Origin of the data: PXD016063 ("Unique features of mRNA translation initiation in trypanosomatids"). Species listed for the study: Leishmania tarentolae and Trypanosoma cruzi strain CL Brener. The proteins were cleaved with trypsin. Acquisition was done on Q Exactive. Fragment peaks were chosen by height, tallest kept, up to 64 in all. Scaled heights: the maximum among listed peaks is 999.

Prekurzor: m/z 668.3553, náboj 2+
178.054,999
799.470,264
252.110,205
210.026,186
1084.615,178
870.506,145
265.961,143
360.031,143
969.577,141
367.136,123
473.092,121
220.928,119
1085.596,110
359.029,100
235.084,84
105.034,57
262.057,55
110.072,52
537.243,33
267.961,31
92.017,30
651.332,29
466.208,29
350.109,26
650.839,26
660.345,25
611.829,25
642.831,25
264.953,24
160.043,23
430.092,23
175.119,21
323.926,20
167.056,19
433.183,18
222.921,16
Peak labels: 110.072 (H immonium); 175.119 (y1); 235.084 (b2-NH3); 252.110 (b2); 350.109 (b3-NH3); 367.136 (b3); 466.208 (b4); 537.243 (b5); 799.470 (y7); 870.506 (y8); 969.577 (y9)
Top candidate: NHDVAPTALIER
Match confidence: 0.90
Elemental formula: C57H94N18O19
Mass error: +1.3 ppm
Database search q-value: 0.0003
Taxon: Trypanosoma cruzi
Precursor neutral mass: 1334.696 Da
Order not fixed by the main ion series: N1-H2, P6-E11